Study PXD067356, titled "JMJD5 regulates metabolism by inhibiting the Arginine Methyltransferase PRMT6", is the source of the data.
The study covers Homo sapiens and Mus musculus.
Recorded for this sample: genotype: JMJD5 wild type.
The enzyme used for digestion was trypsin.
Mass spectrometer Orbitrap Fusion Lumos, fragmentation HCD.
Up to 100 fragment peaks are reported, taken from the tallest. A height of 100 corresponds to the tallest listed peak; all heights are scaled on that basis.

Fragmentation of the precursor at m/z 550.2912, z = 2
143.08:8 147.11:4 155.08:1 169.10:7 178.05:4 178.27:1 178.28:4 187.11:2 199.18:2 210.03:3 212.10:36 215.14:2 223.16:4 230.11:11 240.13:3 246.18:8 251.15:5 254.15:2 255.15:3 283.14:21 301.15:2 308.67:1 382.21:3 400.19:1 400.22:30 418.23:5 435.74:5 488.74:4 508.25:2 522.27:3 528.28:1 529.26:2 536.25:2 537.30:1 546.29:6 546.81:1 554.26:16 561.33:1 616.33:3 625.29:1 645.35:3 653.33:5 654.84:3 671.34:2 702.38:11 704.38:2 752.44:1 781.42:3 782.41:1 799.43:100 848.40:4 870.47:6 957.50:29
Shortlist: {"[+43.0058]-VSAPGVQGDVK": "good"}
Modified residues: carbamylation on the N-terminus
Formula: C46H78N14O17
Monoisotopic mass: 1098.5669 Da
Error: +0.8 ppm
Share of listed intensity explained: 82%
Protein: Neuroblast differentiation-associated protein AHNAK (AHNAK, Q09666)
Protein positions: 520-530
Protein's organism: Homo sapiens
Observed mass: 1098.568 Da
Order not shown by the fragments: G8-D9
Interpreted peaks: 143.08: b1, 147.11: y1, 155.08: PG internal, 169.10: AP internal, 212.10: b2-H2O, 230.11: b2, 246.18: y2, 254.15: PGV internal, 283.14: b3-H2O, 301.15: b3, 382.21: PGVQ internal, 400.22: y8(2+), 418.23: y4, 435.74: y9(2+), 528.28: y5-H2O, 529.26: y5-NH3, 546.29: y5, 554.26: PGVQGD internal, 645.35: y6, 702.38: y7, 781.42: y8-H2O, 782.41: y8-NH3, 799.43: y8, 870.47: y9, 957.50: y10